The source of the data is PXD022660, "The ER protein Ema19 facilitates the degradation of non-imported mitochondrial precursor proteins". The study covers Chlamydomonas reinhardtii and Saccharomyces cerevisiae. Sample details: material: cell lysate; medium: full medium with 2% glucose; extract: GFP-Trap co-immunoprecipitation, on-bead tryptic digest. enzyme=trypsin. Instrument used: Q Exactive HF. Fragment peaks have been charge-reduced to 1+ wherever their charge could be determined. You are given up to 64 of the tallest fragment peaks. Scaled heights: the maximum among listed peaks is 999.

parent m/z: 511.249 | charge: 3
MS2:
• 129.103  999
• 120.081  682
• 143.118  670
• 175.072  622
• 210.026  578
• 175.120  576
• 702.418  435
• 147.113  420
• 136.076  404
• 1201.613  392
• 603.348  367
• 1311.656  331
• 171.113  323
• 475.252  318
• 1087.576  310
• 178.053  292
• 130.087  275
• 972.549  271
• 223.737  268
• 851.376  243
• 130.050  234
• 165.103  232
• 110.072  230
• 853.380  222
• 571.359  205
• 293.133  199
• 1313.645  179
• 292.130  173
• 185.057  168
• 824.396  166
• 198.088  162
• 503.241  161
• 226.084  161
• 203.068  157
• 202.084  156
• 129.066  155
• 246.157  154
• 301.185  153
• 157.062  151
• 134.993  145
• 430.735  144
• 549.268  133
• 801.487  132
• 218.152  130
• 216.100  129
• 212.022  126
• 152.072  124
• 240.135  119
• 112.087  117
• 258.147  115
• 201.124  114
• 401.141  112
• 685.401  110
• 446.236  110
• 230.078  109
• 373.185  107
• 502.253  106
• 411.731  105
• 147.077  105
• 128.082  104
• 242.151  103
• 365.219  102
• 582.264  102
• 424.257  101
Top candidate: DSQNDGNVVKEQAK (prob. 99%)
Formula: C61H102N20O26; Theoretical neutral mass: 1530.7274 Da; Matched intensity: 37%; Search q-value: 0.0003; Organism: Saccharomyces cerevisiae; Neutral mass: 1530.725 Da; Order taken from the database: D1-S2, G6-N7, E11-Q12
Ion assignments:
mz,ion
129.103,y1-H2O
130.087,y1-NH3
147.113,y1
175.072,a2
185.057,b2-H2O
201.124,y2-NH3
203.068,b2
218.152,y2
401.141,int(NDGN)
475.252,y4
603.348,y5
702.418,y6
801.487,y7
972.549,y9
1087.576,y10
1201.613,y11
1311.656,y12-H2O